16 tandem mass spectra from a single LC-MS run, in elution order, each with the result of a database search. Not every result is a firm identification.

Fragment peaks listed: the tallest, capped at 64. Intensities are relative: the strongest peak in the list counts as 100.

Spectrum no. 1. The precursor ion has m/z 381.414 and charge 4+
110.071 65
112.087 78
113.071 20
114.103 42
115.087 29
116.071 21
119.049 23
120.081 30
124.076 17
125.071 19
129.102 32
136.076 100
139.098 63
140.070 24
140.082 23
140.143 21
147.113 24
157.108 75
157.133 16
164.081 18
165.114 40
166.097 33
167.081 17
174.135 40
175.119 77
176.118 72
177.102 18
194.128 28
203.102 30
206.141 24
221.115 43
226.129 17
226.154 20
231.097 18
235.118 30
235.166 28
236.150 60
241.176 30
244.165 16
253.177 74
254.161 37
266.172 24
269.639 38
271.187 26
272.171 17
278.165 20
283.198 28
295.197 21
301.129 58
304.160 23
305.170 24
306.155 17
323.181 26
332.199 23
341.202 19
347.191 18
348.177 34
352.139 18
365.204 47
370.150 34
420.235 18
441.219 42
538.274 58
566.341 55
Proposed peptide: YHSVS(ph)TETPHER
Confidence: 0.30
Alternative assignments: YHSVST(ph)ETPHER, probability 0.25; YHS(ph)VSTETPHER, probability 0.25; YHSVSTET(ph)PHER, probability 0.10
From protein: TBC1 domain family member 1 (TBC1D1, Q86TI0)
Organism: Homo sapiens
Observed mass: 1521.627 Da
Explained peaks for the leading candidate: 110.071 is imm. H | 112.087 is imm. R-NH3 | 136.076 is imm. Y | 157.108 is y1-H2O | 175.119 is y1 | 221.115 is y3^2+ | 269.639 is y4^2+ | 301.129 is b2 | 304.160 is y2 | 370.150 is b3-H2O | 441.219 is y3 | 538.274 is y4

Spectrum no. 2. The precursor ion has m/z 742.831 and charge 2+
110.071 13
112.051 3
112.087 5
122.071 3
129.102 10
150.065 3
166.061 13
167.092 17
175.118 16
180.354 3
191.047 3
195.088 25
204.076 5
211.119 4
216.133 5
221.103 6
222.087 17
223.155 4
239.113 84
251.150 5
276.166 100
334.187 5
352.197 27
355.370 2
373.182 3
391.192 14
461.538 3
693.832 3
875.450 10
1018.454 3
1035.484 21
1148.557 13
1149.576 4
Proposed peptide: THLC(cam)SLSKS(ph)DTR
Confidence: 0.40
Alternative assignments: THLC(cam)SLS(ph)KSDTR, probability 0.30; THLC(cam)S(ph)LSKSDTR, probability 0.25
From protein: Lck-interacting transmembrane adapter 1 (LIME1, Q9H400)
Organism: Homo sapiens
Observed mass: 1483.647 Da
Explained peaks for the leading candidate: 110.071 is imm. H | 112.087 is imm. R-NH3 | 175.118 is y1 | 211.119 is a2 | 216.133 is int SK | 221.103 is b2-H2O | 223.155 is int HL-CO | 239.113 is b2 | 251.150 is int HL | 276.166 is y2 | 334.187 is b3-H2O | 352.197 is b3 | 373.182 is y3-H2O | 391.192 is y3 | 875.450 is y8-H3PO4 | 1035.484 is y9-H3PO4

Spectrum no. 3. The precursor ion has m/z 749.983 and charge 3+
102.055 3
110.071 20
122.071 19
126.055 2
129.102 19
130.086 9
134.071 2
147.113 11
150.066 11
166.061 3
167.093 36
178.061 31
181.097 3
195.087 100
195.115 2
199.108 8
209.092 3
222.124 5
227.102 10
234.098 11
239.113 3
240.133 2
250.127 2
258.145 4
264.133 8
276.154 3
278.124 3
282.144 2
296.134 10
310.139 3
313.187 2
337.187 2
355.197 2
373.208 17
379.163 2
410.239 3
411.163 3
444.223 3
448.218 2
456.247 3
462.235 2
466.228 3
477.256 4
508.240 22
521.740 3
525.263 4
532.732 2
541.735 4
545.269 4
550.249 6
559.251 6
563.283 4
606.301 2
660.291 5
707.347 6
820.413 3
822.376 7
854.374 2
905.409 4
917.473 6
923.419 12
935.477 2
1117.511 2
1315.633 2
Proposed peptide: GHTDTEGRPPS(ph)PPPTST(ph)PEK
Confidence: 0.60
Alternative assignments: GHTDTEGRPPS(ph)PPPTS(ph)TPEK, probability 0.20; GHTDTEGRPPS(ph)PPPT(ph)STPEK, probability 0.10
From protein: Heat shock factor protein 1 (HSF1, Q00613)
Organism: Homo sapiens
Observed mass: 2246.927 Da
Explained peaks for the leading candidate: 102.055 is imm. E | 110.071 is imm. H | 129.102 is y1-H2O | 130.086 is y1-NH3 | 147.113 is y1 | 167.093 is a2 | 181.097 is int PT-H2O | 195.087 is b2 | 199.108 is int PT | 209.092 is int PE-H2O | 227.102 is int PE | 239.113 is int HT | 258.145 is y2-H2O | 276.154 is y2 | 278.124 is b3-H2O | 296.134 is b3 | 355.197 is y3-H2O | 373.208 is y3 | 411.163 is b4 | 444.223 is int TEGR | 456.247 is y4-H3PO4 | 559.251 is b11-H3PO4^2+ | 854.374 is b8 | 935.477 is y9-H3PO4 | 1117.511 is b11-H3PO4

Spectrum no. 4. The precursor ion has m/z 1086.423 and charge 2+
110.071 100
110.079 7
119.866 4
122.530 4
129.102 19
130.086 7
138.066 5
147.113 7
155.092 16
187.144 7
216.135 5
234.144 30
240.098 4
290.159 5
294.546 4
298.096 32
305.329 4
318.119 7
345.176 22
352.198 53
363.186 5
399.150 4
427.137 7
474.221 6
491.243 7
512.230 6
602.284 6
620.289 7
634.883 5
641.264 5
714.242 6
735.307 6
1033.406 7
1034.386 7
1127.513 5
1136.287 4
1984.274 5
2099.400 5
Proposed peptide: TLHC(cam)EGTEINS(ph)DDEQESK
Confidence: 0.65
Alternative assignments: TLHC(cam)EGT(ph)EINSDDEQESK, probability 0.30
From protein: Condensin complex subunit 3 (NCAPG, Q9BPX3)
Organism: Homo sapiens
Observed mass: 2170.831 Da
Explained peaks for the leading candidate: 110.071 is imm. H | 129.102 is y1-H2O | 130.086 is y1-NH3 | 147.113 is y1 | 187.144 is a2 | 216.135 is y2-H2O | 234.144 is y2 | 298.096 is int HC(cam) | 345.176 is y3-H2O | 352.198 is b3 | 363.186 is y3 | 427.137 is int HC(cam)E | 474.221 is y4-NH3 | 491.243 is y4 | 512.230 is b4 | 602.284 is y5-H2O | 620.289 is y5 | 641.264 is b5 | 735.307 is y6 | 1033.406 is y9-H3PO4

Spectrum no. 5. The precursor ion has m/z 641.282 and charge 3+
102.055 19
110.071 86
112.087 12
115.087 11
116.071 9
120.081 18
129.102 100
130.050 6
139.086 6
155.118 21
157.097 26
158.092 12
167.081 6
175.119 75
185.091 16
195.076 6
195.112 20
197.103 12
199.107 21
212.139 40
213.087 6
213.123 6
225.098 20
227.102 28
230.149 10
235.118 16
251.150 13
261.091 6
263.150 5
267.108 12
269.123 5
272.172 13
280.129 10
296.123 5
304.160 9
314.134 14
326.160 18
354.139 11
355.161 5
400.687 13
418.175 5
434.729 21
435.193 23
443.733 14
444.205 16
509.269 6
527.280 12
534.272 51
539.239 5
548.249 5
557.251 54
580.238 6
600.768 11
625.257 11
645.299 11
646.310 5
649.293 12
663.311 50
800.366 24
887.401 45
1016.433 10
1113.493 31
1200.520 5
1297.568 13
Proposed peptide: KTS(ph)IDPSPESHEVMER
Confidence: 0.98
Molecular formula: C76H125N22O32PS
Calculated monoisotopic mass: 1920.8289 Da
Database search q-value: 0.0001
From protein: Shugoshin 2 (SGO2, Q562F6)
Organism: Homo sapiens
Observed mass: 1920.824 Da
Explained peaks: 102.055 is imm. E | 110.071 is imm. H | 112.087 is imm. R-NH3 | 157.097 is int PS-CO | 158.092 is y1-NH3 | 167.081 is int PS-H2O | 175.119 is y1 | 185.091 is int PS | 197.103 is int SH-CO | 199.107 is int PE-CO | 212.139 is b2-H2O | 213.087 is int DP | 213.123 is b2-NH3 | 225.098 is int SH | 227.102 is int PE | 230.149 is b2 | 261.091 is int ME | 267.108 is int HE | 296.123 is int SPE-H2O | 304.160 is y2 | 314.134 is int SPE | 354.139 is int ESH | 400.687 is y6^2+ | 418.175 is y3-NH3 | 435.193 is y7-H2O^2+ | 444.205 is y7^2+ | 527.280 is b5-H3PO4 | 534.272 is y4 | 548.249 is y9-H2O^2+ | 557.251 is y9^2+ | 580.238 is int PESHE | 600.768 is y10^2+ | 625.257 is b5 | 645.299 is y5-H2O | 649.293 is y11^2+ | 663.311 is y5 | 800.366 is y6 | 887.401 is y7 | 1016.433 is y8 | 1113.493 is y9 | 1200.520 is y10 | 1297.568 is y11

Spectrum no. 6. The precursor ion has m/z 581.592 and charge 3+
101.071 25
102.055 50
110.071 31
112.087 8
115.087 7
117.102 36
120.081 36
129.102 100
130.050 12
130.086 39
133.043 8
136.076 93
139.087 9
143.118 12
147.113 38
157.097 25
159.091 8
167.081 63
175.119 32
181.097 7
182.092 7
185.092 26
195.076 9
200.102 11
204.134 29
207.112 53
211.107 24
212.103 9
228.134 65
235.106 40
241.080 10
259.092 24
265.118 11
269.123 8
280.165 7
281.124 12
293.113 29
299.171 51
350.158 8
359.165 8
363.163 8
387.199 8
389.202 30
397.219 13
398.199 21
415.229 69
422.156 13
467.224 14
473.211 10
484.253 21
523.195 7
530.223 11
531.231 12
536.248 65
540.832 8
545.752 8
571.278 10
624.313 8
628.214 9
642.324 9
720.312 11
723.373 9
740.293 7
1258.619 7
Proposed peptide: VQAYEEPSVASS(ph)PNGK
Confidence: 0.85
Alternative assignments: VQAYEEPSVAS(ph)SPNGK, probability 0.10
Molecular formula: C71H112N19O30P
Calculated monoisotopic mass: 1741.7560 Da
From protein: Ribonucleases P/MRP protein subunit POP1 (POP1, Q99575)
Organism: Homo sapiens
Observed mass: 1741.754 Da
Explained peaks for the leading candidate: 101.071 is imm. Q | 102.055 is imm. E | 129.102 is y1-H2O | 130.086 is y1-NH3 | 136.076 is imm. Y | 147.113 is y1 | 204.134 is y2 | 211.107 is b2-NH3 | 228.134 is b2 | 269.123 is int PNG | 299.171 is b3 | 363.163 is int QAY | 397.219 is y4-H2O | 398.199 is y4-NH3 | 415.229 is y4 | 422.156 is int YEE | 484.253 is y5-H3PO4 | 571.278 is y6-H3PO4 | 642.324 is y7-H3PO4 | 720.312 is b6 | 740.293 is y7

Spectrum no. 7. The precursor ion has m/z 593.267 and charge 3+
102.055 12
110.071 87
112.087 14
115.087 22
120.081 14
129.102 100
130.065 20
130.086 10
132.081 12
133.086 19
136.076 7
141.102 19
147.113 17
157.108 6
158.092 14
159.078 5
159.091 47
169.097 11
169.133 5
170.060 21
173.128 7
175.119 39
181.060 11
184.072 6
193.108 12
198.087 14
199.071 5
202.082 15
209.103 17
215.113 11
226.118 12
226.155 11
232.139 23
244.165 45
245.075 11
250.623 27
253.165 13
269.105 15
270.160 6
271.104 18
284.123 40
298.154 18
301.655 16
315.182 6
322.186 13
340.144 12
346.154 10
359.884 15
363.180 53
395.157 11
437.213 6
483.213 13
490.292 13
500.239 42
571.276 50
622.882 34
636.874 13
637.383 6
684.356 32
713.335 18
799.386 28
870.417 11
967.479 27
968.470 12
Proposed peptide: KWS(ph)NSQPADLAHMGR
Confidence: 0.50
Alternative assignments: KWSNS(ph)QPADLAHMGR, probability 0.50
From protein: SH2 domain-containing protein 3A (SH2D3A, Q9BRG2)
Organism: Homo sapiens
Observed mass: 1776.779 Da
Explained peaks for the leading candidate: 110.071 is imm. H | 112.087 is imm. R-NH3 | 141.102 is int PA-CO | 157.108 is y1-H2O | 158.092 is b2^2+ | 159.091 is imm. W | 169.097 is int PA | 175.119 is y1 | 184.072 is int NS-H2O | 202.082 is int NS | 209.103 is int AH | 215.113 is y2-NH3 | 226.118 is int QP | 232.139 is y2 | 250.623 is y4^2+ | 269.105 is int HM | 284.123 is int PAD | 298.154 is b2-NH3 | 315.182 is b2 | 322.186 is int LAH | 340.144 is int AHM | 346.154 is y3-NH3 | 363.180 is y3 | 437.213 is int DLAH | 483.213 is y4-NH3 | 500.239 is y4 | 571.276 is y5 | 684.356 is y6 | 713.335 is b6-H3PO4 | 799.386 is y7 | 870.417 is y8 | 967.479 is y9

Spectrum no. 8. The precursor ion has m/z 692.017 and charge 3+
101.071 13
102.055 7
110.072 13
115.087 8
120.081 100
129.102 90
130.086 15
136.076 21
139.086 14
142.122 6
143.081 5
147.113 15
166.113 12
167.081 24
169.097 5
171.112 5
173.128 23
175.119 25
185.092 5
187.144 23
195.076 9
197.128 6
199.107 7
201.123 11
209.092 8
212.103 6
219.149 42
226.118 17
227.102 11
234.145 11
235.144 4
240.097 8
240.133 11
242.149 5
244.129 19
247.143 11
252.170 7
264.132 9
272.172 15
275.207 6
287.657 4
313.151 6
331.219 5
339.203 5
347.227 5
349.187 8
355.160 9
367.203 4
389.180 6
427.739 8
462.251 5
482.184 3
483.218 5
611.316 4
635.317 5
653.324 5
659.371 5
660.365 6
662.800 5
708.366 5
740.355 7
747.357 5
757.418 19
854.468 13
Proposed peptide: FVDKYSISLS(ph)PPEQQKK
Confidence: 0.95
Molecular formula: C91H145N22O31P
Calculated monoisotopic mass: 2073.0184 Da
From protein: Arf-GAP with coiled-coil, ANK repeat and PH domain-containing protein 2 (ACAP2, Q15057)
Organism: Homo sapiens
Observed mass: 2073.029 Da
Explained peaks: 101.071 is imm. Q | 102.055 is imm. E | 120.081 is imm. F | 129.102 is y1-H2O | 130.086 is y1-NH3 | 136.076 is imm. Y | 147.113 is y1 | 219.149 is a2 | 247.143 is b2 | 275.207 is y2 | 355.160 is int PEQ | 427.739 is y7^2+ | 462.251 is y8-H3PO4^2+ | 483.218 is int PEQQ | 611.316 is int PEQQK | 635.317 is b5-H2O | 653.324 is b5 | 660.365 is y5 | 708.366 is int PPEQQK | 740.355 is b6 | 757.418 is y6 | 854.468 is y7

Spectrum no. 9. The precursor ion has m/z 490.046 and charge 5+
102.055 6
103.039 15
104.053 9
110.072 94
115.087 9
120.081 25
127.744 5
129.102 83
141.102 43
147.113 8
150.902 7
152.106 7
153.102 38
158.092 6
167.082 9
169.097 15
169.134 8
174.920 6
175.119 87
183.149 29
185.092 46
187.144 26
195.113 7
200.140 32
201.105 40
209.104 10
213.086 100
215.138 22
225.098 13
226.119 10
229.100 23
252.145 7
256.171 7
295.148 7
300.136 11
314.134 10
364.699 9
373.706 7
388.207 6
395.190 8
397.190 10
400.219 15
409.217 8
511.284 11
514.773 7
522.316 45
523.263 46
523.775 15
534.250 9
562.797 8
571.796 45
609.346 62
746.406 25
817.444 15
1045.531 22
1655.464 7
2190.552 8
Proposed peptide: AKS(ph)ELTLTPDPAPPMAHSPLHR
Confidence: 0.50
Alternative assignments: AKSELTLT(ph)PDPAPPMAHSPLHR, probability 0.30; AKSELT(ph)LTPDPAPPMAHSPLHR, probability 0.15
From protein: Sphingosine kinase 2 (SPHK2, Q9NRA0)
Organism: Homo sapiens
Observed mass: 2445.194 Da
Explained peaks for the leading candidate: 102.055 is imm. E | 104.053 is imm. M | 110.072 is imm. H | 141.102 is int PA-CO | 158.092 is y1-NH3 | 167.082 is int SP-H2O | 169.097 is int PA | 175.119 is y1 | 185.092 is int SP | 187.144 is int LT-CO | 195.113 is int PP | 200.140 is b2 | 201.105 is int PM-CO | 209.104 is int AH | 213.086 is int PD | 215.138 is int LT | 225.098 is int HS | 229.100 is int PM | 295.148 is y2-NH3 | 300.136 is int PMA | 314.134 is int TPD | 364.699 is y6-H2O^2+ | 373.706 is y6^2+ | 397.190 is int APPM | 400.219 is y7-H2O^2+ | 511.284 is b5-H3PO4 | 522.316 is y4 | 534.250 is int PPMAH | 562.797 is y10-H2O^2+ | 571.796 is y10^2+ | 609.346 is y5 | 746.406 is y6 | 817.444 is y7 | 1045.531 is y9

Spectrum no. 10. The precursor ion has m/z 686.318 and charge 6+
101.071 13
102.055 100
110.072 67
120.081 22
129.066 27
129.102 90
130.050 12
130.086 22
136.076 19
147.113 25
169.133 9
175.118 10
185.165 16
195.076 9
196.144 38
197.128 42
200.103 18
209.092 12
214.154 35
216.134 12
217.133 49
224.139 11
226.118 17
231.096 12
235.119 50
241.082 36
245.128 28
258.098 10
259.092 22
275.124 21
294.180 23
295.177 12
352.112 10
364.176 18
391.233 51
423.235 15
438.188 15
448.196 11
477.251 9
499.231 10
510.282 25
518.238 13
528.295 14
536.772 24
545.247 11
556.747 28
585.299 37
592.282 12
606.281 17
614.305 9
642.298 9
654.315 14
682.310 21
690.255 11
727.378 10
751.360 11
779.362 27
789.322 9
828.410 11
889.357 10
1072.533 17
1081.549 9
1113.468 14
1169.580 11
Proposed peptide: QIAQS(ph)KEDDDVIVNKPHVSDEEEEEPPFYHHPFK
Confidence: 0.90
Molecular formula: C179H263N46O64P
Calculated monoisotopic mass: 4111.8477 Da
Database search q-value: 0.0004
From protein: Protein SON (SON, P18583)
Organism: Homo sapiens
Observed mass: 4111.864 Da
Explained peaks: 101.071 is a1 | 102.055 is imm. E | 110.072 is imm. H | 120.081 is imm. F | 129.102 is y1-H2O | 130.086 is y1-NH3 | 136.076 is imm. Y | 147.113 is y1 | 214.154 is a2 | 224.139 is b2-H2O | 294.180 is y2 | 295.177 is b3-H2O | 391.233 is y3 | 423.235 is b4-H2O | 438.188 is int YHH | 448.196 is int FYH | 499.231 is b9-H3PO4^2+ | 510.282 is y4-H2O | 528.295 is y4 | 536.772 is y8^2+ | 545.247 is int PFYH | 556.747 is b10-H3PO4^2+ | 585.299 is y9^2+ | 606.281 is b11-H3PO4^2+ | 642.298 is int PPFYH | 682.310 is int PFYHH | 779.362 is int PPFYHH | 828.410 is y6 | 1072.533 is y8 | 1169.580 is y9

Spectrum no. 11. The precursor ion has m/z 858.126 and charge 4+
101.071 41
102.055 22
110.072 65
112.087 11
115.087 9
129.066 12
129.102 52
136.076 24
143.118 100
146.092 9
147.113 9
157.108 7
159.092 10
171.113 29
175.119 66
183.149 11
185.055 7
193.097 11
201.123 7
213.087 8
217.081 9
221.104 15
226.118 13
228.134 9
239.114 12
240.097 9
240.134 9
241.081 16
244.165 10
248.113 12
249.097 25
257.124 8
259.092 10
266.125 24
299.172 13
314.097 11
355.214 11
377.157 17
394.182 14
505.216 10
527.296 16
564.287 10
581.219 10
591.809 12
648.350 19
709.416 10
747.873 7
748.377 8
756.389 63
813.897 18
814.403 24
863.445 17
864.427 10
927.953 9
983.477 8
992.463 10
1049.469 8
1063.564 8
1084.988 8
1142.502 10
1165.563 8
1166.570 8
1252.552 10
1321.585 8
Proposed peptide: AVQQHQHGYDS(ph)DEEVDSELGTWEHQLRR
Confidence: 0.50
Alternative assignments: AVQQHQHGY(ph)DSDEEVDSELGTWEHQLRR, probability 0.40
From protein: SURP and G-patch domain-containing protein 1 (SUGP1, Q8IWZ8)
Organism: Homo sapiens
Observed mass: 3428.475 Da
Explained peaks for the leading candidate: 101.071 is imm. Q | 102.055 is imm. E | 110.072 is imm. H | 112.087 is imm. R-NH3 | 136.076 is imm. Y | 143.118 is a2 | 157.108 is y1-H2O | 159.092 is imm. W | 171.113 is b2 | 175.119 is y1 | 217.081 is int SE | 228.134 is int VQ | 241.081 is int EE-H2O | 257.124 is int QQ | 259.092 is int EE | 266.125 is int QH | 299.172 is b3 | 355.214 is y5^2+ | 394.182 is int QQH | 564.287 is b5 | 591.809 is y9^2+ | 648.350 is y10^2+ | 709.416 is y5 | 747.873 is y12-NH3^2+ | 748.377 is y12-NH3^2+ iso1 | 756.389 is y12^2+ | 813.897 is y13^2+ | 814.403 is y13^2+ iso1 | 863.445 is y14^2+ | 927.953 is y15^2+ | 983.477 is y16-H2O^2+

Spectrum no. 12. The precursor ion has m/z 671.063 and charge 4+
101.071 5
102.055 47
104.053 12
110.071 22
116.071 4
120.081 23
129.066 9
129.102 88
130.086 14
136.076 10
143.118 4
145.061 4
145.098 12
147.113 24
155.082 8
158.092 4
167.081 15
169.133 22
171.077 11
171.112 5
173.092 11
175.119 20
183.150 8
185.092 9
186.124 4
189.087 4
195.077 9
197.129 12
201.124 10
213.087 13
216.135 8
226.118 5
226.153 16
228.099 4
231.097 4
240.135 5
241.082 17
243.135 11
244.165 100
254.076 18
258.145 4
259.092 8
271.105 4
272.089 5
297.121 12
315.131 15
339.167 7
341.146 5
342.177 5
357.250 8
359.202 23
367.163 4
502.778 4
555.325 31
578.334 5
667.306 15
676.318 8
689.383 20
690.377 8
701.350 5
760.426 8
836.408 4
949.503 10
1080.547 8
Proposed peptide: KSFSKEELMS(ph)SDLEETAGSTSIPK
Confidence: 0.45
Alternative assignments: KSFSKEELMSS(ph)DLEETAGSTSIPK, probability 0.35; KSFSKEELMSSDLEET(ph)AGSTSIPK, probability 0.05
From protein: Nucleolar protein 56 (NOP56, O00567)
Organism: Homo sapiens
Observed mass: 2680.223 Da
Explained peaks for the leading candidate: 102.055 is imm. E | 104.053 is imm. M | 120.081 is imm. F | 129.102 is y1-H2O | 130.086 is y1-NH3 | 147.113 is y1 | 216.135 is b2 | 226.153 is y2-H2O | 244.165 is y2 | 357.250 is y3 | 578.334 is b5 | 676.318 is b12-H3PO4^2+ | 689.383 is y7 | 760.426 is y8 | 836.408 is b7 | 949.503 is b8 | 1080.547 is b9

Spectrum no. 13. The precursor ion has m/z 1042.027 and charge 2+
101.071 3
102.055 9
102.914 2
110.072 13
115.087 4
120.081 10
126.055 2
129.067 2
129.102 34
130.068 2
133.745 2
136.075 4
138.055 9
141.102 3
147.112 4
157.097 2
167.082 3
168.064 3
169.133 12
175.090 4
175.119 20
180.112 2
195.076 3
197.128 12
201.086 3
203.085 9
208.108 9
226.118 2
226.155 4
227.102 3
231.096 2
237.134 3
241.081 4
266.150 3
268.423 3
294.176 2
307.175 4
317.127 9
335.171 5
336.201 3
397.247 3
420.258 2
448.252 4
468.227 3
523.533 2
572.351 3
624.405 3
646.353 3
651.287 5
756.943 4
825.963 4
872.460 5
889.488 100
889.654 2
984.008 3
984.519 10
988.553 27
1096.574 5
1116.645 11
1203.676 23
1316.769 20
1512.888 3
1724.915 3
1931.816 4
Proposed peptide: MANSS(ph)PVLSKVPGYGLQVR
Confidence: 0.60
Alternative assignments: MANS(ph)SPVLSKVPGYGLQVR, probability 0.35
From protein: Pre-mRNA-splicing factor CWC25 homolog (CWC25, Q9NXE8)
Organism: Homo sapiens
Observed mass: 2082.039 Da
Explained peaks for the leading candidate: 101.071 is imm. Q | 136.075 is imm. Y | 169.133 is int PV-CO | 175.090 is a2 | 175.119 is y1 | 197.128 is int PV | 203.085 is b2 | 317.127 is b3 | 397.247 is int PVLS | 572.351 is y5 | 624.405 is int PVLSKV | 756.943 is y14^2+ | 872.460 is y8-NH3 | 889.488 is y8 | 988.553 is y9 | 1096.574 is b11-H3PO4 | 1116.645 is y10 | 1203.676 is y11 | 1316.769 is y12 | 1512.888 is y14

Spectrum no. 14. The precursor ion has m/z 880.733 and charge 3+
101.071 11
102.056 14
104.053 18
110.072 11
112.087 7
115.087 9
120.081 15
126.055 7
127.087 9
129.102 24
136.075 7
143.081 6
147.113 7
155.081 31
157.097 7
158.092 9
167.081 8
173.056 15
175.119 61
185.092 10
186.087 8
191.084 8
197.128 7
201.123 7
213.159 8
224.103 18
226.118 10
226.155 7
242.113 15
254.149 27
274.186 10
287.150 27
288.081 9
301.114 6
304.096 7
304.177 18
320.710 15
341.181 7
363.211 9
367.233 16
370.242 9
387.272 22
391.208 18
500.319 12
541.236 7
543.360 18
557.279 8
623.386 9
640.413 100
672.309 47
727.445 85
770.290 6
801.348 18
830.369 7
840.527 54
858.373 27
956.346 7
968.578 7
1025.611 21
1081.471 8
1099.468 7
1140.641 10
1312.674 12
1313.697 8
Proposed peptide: FRSPS(ph)DEGPGSMGDDGQLSPGVLVR
Confidence: 0.75
Alternative assignments: FRS(ph)PSDEGPGSMGDDGQLSPGVLVR, probability 0.25
From protein: Mitogen-activated protein kinase kinase kinase kinase 1 (MAP4K1, Q92918)
Organism: Homo sapiens
Observed mass: 2639.177 Da
Explained peaks for the leading candidate: 101.071 is imm. Q | 102.056 is imm. E | 104.053 is imm. M | 112.087 is imm. R-NH3 | 120.081 is imm. F | 127.087 is int GP-CO | 129.102 is int GV-CO | 155.081 is int GP | 157.097 is int GV | 158.092 is y1-NH3 | 167.081 is int SP-H2O | 173.056 is int GD | 175.119 is y1 | 185.092 is int SP | 186.087 is int GQ | 201.123 is int LS | 213.159 is int VL | 224.103 is int PGS-H2O | 242.113 is int PGS | 254.149 is int PGV | 274.186 is y2 | 287.150 is b2-NH3 | 288.081 is int GDD | 301.114 is int DGQ | 304.096 is int MGD | 304.177 is b2 | 320.710 is y6^2+ | 341.181 is int SPGV | 363.211 is a3 | 367.233 is int PGVL | 370.242 is y3-NH3 | 387.272 is y3 | 391.208 is b3 | 543.360 is y5 | 557.279 is b5-H3PO4 | 623.386 is y6-NH3 | 640.413 is y6 | 672.309 is b6-H3PO4 | 727.445 is y7 | 770.290 is b6 | 801.348 is b7-H3PO4 | 840.527 is y8 | 858.373 is b8-H3PO4 | 956.346 is b8 | 968.578 is y9 | 1025.611 is y10 | 1099.468 is b11-H3PO4 | 1140.641 is y11 | 1312.674 is y13

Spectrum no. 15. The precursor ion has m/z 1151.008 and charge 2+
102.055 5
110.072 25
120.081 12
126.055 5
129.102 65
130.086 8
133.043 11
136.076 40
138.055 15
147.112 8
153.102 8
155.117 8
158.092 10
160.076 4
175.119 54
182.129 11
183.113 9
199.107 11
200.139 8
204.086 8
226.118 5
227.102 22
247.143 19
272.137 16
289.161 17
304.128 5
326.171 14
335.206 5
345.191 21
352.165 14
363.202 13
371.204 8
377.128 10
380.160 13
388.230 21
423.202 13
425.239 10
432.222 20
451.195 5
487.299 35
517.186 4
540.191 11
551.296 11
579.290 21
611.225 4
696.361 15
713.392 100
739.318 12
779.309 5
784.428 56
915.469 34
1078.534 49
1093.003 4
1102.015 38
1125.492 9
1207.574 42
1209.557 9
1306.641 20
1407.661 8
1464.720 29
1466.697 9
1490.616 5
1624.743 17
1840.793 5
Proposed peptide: KAYS(ph)FC(cam)GTVEYMAPEVVNR
Confidence: 0.99
Molecular formula: C98H150N25O33PS2
Calculated monoisotopic mass: 2300.0007 Da
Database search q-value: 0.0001
Observed mass: 2300.001 Da
Explained peaks: 102.055 is imm. E | 120.081 is imm. F | 133.043 is imm. C(cam) | 136.076 is imm. Y | 158.092 is y1-NH3 | 175.119 is y1 | 182.129 is b2-H2O | 183.113 is b2-NH3 | 199.107 is int PE-CO | 200.139 is b2 | 227.102 is int PE | 272.137 is y2-NH3 | 289.161 is y2 | 326.171 is int PEV | 335.206 is a3 | 345.191 is b3-H2O | 363.202 is b3 | 371.204 is y3-NH3 | 388.230 is y3 | 425.239 is int PEVV | 432.222 is b4-H3PO4 | 487.299 is y4 | 579.290 is b5-H3PO4 | 696.361 is y6-NH3 | 713.392 is y6 | 739.318 is b6-H3PO4 | 784.428 is y7 | 915.469 is y8 | 1078.534 is y9 | 1102.015 is prec-H3PO4^2+ | 1125.492 is b10-H3PO4 | 1207.574 is y10 | 1306.641 is y11 | 1464.720 is y13 | 1624.743 is y14

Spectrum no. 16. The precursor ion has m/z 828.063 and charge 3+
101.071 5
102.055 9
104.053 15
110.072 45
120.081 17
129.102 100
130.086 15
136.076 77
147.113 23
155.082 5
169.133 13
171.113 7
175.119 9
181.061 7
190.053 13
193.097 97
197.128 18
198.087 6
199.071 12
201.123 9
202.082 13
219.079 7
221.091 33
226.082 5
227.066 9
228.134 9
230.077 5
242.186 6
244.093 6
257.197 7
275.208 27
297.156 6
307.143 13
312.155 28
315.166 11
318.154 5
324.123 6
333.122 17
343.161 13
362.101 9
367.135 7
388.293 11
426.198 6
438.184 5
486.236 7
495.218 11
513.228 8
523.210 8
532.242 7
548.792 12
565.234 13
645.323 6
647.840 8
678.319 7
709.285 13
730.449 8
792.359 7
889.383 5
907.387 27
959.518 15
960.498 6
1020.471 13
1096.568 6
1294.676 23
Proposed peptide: GYLT(ph)DLNSMIPTHGGDINDIKK
Confidence: 0.60
Alternative assignments: GYLTDLNS(ph)MIPTHGGDINDIKK, probability 0.30
From protein: Pre-mRNA-processing factor 6 (PRPF6, O94906)
Organism: Homo sapiens
Observed mass: 2481.167 Da
Explained peaks for the leading candidate: 104.053 is imm. M | 110.072 is imm. H | 129.102 is y1-H2O | 130.086 is y1-NH3 | 136.076 is imm. Y | 147.113 is y1 | 193.097 is a2 | 202.082 is int NS | 219.079 is int SM | 221.091 is b2 | 228.134 is int LN | 230.077 is int ND | 242.186 is int IK | 257.197 is y2-H2O | 275.208 is y2 | 297.156 is int LNS-H2O | 315.166 is int LNS | 333.122 is int NSM | 343.161 is int DLN | 367.135 is int HGGD | 388.293 is y3 | 532.242 is b5-H3PO4 | 548.792 is y10^2+ | 565.234 is int PTHGGD | 645.323 is b6-H3PO4 | 647.840 is y12^2+ | 730.449 is y6 | 959.518 is y9 | 1096.568 is y10 | 1294.676 is y12

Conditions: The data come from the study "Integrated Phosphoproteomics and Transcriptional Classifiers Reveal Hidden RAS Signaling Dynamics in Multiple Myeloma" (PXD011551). The material is from Homo sapiens. Sample details: health: multiple myeloma; strain: MM.1S; extract: phosphopeptide enrichment (Fe3+-IMAC). The protease used was trypsin. These are HCD spectra acquired on Q Exactive Plus.